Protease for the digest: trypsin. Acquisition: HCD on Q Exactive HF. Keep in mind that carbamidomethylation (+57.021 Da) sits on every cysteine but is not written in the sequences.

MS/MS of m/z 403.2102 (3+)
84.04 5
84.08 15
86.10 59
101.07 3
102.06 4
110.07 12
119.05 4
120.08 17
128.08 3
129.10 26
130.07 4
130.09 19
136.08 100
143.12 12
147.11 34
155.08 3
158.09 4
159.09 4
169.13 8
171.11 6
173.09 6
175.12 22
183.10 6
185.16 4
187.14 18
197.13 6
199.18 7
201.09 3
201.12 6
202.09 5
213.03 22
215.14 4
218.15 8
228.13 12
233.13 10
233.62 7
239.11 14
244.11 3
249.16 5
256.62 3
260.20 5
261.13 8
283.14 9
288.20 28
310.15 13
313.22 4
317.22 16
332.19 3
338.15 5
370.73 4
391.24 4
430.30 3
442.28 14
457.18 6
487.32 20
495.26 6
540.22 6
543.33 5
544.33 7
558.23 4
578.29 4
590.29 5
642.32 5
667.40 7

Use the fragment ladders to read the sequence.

For the precursor at m/z 403.2102 in charge state 3+, the neutral mass is 1206.609 Da.

Here is the y series, read from the C-terminus and starting from water plus a proton (19.018):
y1 147.11: +128.09 = K
y2 260.20: +113.09 = L/I
y3 317.22: +57.02 = G
y4 430.30: +113.08 = L/I
y5 487.32: +57.02 = G
Interval from the last y ion to the full peptide (MH+): 720.30 = a stretch that the mass alone does not identify

From a start of one proton (1.007), the b ions read from the N-terminal end:
b2 239.11: +238.10 = a gap that could be H + T
b3 310.15: +71.04 = A
b4 457.18: +147.03 = M(+15.99)
b5 558.23: +101.05 = T

Across the two ladders, b 558.23 to the complement of y 487.32: 163.07 = Y

Partial sequence: [gap 238.10]AM[+15.9949]TYGLGLK. Each L may be isoleucine.

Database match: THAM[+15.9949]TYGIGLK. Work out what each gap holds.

The gap of 238.10 is TH, calculated 238.107.
The peptide's calculated mass is 1206.607 Da.

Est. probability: 99%
Peak labels:
- Y immonium, 136.08
- L/I immonium, 86.10
- y1, 147.11
- y1-H2O, 129.10
- y5, 487.32
- y1-NH3, 130.09
- y3, 317.22
- K-NH3 immonium, 84.08
- b2, 239.11
- b3, 310.15
- H immonium, 110.07
- internal GI-CO, 143.12
- internal GIG, 228.13
- internal GI, 171.11
- b5-H2O, 540.22
- b4, 457.18
- y2, 260.20
- b5, 558.23
- y4, 430.30